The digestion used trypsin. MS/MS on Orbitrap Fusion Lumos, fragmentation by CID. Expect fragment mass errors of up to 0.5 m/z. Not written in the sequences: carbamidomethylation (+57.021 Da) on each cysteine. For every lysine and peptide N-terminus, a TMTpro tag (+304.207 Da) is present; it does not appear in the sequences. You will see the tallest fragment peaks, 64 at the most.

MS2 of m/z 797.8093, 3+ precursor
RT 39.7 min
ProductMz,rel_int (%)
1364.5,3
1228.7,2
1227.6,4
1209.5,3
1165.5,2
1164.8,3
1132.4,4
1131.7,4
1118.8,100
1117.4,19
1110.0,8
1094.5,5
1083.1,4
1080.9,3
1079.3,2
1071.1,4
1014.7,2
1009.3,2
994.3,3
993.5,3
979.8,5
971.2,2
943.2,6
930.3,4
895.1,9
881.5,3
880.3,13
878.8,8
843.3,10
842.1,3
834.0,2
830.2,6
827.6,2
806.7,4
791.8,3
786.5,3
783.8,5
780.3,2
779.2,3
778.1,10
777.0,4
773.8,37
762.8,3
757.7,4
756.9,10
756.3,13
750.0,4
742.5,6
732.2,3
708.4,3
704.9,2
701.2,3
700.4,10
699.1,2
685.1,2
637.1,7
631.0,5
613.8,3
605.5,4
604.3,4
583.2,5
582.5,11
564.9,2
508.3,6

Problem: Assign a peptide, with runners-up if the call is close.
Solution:
  EVAGAKPHITAAEGK | firm, 99%

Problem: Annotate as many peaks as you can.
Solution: b9^2+ (756.3), y6 (880.3), b6^2+ (582.5), b8^2+ (700.4), y2 (508.3), y9 (1227.6), b3 (604.3), y6 isotope (881.5), y7 (993.5), y4 (708.4), b5 (732.2), y9 isotope (1228.7)

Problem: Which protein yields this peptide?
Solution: MICOS complex subunit MIC60 (IMMT, Q16891), residues 316 to 330.